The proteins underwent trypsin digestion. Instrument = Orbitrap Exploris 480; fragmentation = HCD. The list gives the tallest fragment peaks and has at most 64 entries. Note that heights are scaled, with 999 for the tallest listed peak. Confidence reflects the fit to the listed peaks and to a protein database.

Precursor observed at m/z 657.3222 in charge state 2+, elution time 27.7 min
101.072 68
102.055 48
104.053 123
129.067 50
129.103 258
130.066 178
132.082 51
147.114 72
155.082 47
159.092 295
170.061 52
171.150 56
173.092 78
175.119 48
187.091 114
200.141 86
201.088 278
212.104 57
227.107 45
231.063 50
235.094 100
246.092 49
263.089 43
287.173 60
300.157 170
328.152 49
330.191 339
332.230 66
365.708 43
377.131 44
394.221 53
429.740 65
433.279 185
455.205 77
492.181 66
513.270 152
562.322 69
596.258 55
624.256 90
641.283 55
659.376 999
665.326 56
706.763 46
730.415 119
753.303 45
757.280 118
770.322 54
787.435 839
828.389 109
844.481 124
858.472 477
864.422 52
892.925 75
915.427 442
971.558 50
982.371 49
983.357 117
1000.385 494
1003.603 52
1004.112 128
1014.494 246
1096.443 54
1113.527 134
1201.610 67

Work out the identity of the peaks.
mz,ion
175.119,y1
665.326,y5
828.389,y6
915.427,y7
1014.494,y8
201.088,b2
300.157,b3
173.092,a2
102.055,imm(E)

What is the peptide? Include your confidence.
AEVVSYEDFVR, very likely
Probable second peptide in the scan: WGPNWEDDLAGAPETGKK, 3+, precursor 657.65. Ions: y1 147.114, y3 332.230, y4 433.279, b4 455.205, y5 562.322, b5 641.283, y6 659.376, y7 730.415, y8 787.435, y9 858.472, y10 971.558, b8 1000.385, y12 1201.610